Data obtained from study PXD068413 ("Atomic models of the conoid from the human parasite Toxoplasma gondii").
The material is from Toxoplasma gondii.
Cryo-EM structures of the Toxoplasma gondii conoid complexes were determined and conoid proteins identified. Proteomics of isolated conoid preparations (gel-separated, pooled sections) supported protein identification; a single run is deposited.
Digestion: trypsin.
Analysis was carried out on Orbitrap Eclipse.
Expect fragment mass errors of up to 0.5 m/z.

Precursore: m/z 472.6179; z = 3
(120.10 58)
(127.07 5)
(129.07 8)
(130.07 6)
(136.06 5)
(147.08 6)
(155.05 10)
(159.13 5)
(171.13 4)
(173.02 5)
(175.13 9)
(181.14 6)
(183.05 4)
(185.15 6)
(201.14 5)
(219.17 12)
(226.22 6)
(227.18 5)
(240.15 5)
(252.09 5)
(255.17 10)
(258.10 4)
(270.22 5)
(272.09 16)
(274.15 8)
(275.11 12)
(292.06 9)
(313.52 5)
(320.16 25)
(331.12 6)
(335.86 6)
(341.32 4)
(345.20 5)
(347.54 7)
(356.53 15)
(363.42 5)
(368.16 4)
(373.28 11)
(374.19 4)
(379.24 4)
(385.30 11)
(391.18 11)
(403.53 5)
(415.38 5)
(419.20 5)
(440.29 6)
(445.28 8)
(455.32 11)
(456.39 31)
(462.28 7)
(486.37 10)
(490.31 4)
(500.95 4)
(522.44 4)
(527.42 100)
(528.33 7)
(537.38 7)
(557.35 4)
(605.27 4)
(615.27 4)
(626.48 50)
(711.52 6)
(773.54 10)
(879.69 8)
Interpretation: GPIPTAPAPQIVVR (probable, 90%)
PTMs: none; Calculated monoisotopic mass: 1414.8296 Da; Error: +1.6 ppm; Intensity explained: 16%; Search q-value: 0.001; Protein's organism: Toxoplasma gondii; Observed mass: 1414.832 Da; Stretches of unproven order: G1-P2, I3-A6, P7-A8, P9-Q10
Assignments:
ion	m/z
y1	175.13
y2	274.15
y3	373.28
y4	486.37
y6	711.52
y6 2+	356.53
y8	879.69
y8 2+	440.29
b2	155.05
b6	537.38
a2	127.07
a3	240.15
y3 13C	374.19